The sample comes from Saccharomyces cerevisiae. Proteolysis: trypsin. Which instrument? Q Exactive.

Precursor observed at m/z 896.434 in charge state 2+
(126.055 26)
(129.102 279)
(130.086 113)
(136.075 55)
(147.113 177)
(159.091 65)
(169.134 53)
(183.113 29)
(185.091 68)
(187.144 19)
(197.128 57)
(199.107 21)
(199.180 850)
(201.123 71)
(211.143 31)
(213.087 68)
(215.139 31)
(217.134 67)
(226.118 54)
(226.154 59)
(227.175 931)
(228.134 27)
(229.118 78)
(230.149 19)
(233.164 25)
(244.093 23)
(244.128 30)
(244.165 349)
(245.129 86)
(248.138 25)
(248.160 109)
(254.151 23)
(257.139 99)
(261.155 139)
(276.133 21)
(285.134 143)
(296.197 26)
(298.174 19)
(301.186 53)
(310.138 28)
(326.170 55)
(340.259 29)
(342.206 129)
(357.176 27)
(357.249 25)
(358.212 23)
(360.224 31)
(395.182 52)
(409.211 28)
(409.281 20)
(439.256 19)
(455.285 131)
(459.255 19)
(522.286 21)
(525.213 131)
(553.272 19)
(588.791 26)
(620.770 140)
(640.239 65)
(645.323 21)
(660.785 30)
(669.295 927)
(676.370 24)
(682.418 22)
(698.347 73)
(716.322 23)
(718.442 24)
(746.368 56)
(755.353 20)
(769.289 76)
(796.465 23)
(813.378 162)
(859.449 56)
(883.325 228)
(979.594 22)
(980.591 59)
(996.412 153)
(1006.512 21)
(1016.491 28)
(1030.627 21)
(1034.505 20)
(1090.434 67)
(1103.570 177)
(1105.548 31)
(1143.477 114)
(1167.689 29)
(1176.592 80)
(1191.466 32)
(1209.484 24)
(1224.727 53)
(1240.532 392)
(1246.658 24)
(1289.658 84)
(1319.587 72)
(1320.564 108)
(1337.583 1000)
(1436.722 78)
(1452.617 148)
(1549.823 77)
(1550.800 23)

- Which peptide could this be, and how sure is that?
  * LLIDPPFLNEDC(+45.99)QTK, 0.99

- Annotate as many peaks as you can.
    147.113 y1
  248.160 y2
  525.213 y4
  640.239 y5
  769.289 y6
  883.325 y7
  996.412 y8
  1143.477 y9
  1240.532 y10
  620.770 y10^2
  1337.583 y11
  669.295 y11^2
  1452.617 y12
  227.175 b2
  340.259 b3
  455.285 b4
  796.465 b7
  129.102 y1-18
  130.086 y1-17
  230.149 y2-18
  358.212 y3-18
  1319.587 y11-18
  1320.564 y11-17
  660.785 y11-17^2
  199.180 a2
  185.091 internal DP-28
  201.123 internal ID-28
  213.087 internal DP
  217.134 internal PF-28
  228.134 internal LN
  229.118 internal ID
  244.093 internal NE
  245.129 internal PF
  310.138 internal DPP
  326.170 internal IDP
  357.176 internal LNE
  439.256 internal LIDP
  698.347 internal PPFLNE
  716.322 internal PFLNED

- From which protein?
  Protein-lysine N-methyltransferase EFM5 (EFM5, P53200), residues 157 to 171.

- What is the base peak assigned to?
  What appears at m/z 1337.583 is y11, namely the last 11 residues (PPFLNEDCQTK), charge 1+.

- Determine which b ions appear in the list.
  b2, b3, b4 and b7.